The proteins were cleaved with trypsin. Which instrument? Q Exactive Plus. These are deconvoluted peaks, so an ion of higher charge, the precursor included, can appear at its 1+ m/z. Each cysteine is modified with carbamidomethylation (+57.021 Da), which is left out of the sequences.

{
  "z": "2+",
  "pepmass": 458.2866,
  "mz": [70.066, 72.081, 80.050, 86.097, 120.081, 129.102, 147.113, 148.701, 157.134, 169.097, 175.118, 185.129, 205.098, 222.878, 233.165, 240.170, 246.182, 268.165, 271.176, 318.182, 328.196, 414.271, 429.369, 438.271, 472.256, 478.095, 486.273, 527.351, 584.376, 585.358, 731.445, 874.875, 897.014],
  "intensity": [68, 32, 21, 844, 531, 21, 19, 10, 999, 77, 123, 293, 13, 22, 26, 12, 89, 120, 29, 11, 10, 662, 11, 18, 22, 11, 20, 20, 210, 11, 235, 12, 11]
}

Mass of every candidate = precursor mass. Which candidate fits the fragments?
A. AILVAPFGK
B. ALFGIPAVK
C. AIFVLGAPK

Pick B, ALFGIPAVK.

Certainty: very high
Fragment assignments: 157.134 a2 | 86.097 imm(L/I) | 414.271 y4 | 120.081 imm(F) | 185.129 b2 | 731.445 y7 | 584.376 y6 | 268.165 int GIP | 246.182 y2 | 169.097 int PA | 70.066 imm(P) | 72.081 imm(V) | 129.102 y1-H2O | 527.351 y5 | 147.113 y1 | 205.098 int FG | 318.182 int LFG